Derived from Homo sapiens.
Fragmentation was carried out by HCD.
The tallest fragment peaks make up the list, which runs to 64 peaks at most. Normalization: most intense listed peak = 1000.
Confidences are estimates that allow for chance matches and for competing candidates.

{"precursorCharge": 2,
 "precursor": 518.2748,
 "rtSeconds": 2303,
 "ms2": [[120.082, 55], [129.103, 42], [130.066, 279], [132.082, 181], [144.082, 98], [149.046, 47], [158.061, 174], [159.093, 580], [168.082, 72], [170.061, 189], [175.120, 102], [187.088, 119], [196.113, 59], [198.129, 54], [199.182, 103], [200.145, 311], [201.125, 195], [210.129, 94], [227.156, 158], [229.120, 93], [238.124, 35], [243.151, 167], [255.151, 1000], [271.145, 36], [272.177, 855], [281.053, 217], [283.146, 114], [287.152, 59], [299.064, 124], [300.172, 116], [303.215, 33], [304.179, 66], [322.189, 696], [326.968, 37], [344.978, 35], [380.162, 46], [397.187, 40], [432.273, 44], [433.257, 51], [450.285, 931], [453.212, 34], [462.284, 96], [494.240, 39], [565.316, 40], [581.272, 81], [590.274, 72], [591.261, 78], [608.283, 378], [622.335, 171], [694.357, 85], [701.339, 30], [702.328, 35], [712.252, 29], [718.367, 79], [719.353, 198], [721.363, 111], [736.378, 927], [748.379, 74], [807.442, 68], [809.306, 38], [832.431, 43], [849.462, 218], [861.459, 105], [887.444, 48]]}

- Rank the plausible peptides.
  * WLNGDFRK (confidence 0.99)

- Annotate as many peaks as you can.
  120.082 -> imm(F) | 129.103 -> y1-18 | 159.093 -> imm(W) | 272.177 -> a2 | 300.172 -> b2 | 303.215 -> y2 | 304.179 -> int. FR | 397.187 -> b3-17 | 432.273 -> y3-18 | 433.257 -> y3-17 | 450.285 -> y3 | 565.316 -> y4 | 622.335 -> y5 | 718.367 -> y6-18 | 719.353 -> y6-17 | 736.378 -> y6 | 832.431 -> y7-17 | 849.462 -> y7

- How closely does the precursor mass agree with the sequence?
  The error is +5.1 ppm, given a calculated m/z of 518.2722.

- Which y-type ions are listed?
  y2, y3, y4, y5, y6 and y7.

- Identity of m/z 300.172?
  That peak, m/z 300.172, is b2: the first 2 residues (WL), charge 1+.

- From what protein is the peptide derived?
  Hepatitis A virus cellular receptor 2 (HAVCR2, Q8TDQ0), residues 83 to 90.